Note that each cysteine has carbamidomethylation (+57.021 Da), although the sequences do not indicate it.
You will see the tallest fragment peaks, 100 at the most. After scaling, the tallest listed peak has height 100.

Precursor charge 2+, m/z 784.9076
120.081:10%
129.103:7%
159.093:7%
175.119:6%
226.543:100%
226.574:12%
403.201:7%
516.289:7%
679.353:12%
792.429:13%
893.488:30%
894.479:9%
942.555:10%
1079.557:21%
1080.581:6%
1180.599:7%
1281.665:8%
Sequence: SSLTTWTLYLNGGR, 0.99
PTMs: none | Precursor error: +0.8 ppm | Share of listed intensity explained: 43% | Backbone bonds with an ion: 9 of 13
Marked peaks:
893.49 → y8
1079.56 → y9
792.43 → y7
679.35 → y6
1281.67 → y11
516.29 → y5
159.09 → imm W
403.20 → y4
1180.60 → y10
175.12 → y1

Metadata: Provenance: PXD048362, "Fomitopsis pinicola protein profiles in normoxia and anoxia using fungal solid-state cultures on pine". Sampled organism(s): Fomitopsis pinicola. Protein digestion was performed with trypsin. Spectrometer: Orbitrap Exploris 480.